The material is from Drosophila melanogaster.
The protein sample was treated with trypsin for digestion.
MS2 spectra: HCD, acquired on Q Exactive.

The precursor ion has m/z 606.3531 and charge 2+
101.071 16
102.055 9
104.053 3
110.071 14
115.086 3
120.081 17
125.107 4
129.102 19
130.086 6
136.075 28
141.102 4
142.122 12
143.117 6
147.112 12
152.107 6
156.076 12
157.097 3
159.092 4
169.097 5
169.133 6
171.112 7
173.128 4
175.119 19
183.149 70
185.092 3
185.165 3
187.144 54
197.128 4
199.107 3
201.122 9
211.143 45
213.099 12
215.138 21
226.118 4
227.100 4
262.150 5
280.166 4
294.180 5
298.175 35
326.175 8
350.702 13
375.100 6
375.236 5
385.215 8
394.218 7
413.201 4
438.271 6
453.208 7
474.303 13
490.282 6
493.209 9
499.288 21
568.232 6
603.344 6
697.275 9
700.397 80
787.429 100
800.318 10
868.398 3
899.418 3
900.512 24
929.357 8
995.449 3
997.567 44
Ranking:
* LTPLSPEVISR, very strong, 99%
Modifications: none
Calculated mass: 1210.6921 Da
Matched intensity: 70%
Order taken from the database: L1-T2
Assignments: E immonium 102.055; int. SP-CO 157.097; int. TP-CO 171.112; int. LS-CO 173.128; y1 175.119; int. PL-CO 183.149; int. SP 185.092; a2 187.144; b2-H2O 197.128; int. TP 199.107; int. LS 201.122; int. PL 211.143; b2 215.138; int. PE 227.100; y2 262.150; int. PLS-H2O 280.166; b3-H2O 294.180; int. PLS 298.175; y6(2+) 350.702; y3 375.236; y7-H2O(2+) 385.215; y7(2+) 394.218; int. SPEV 413.201; y4 474.303; y9-H2O(2+) 490.282; y9(2+) 499.288; y5 603.344; y6 700.397; y7 787.429; y8 900.512; y9 997.567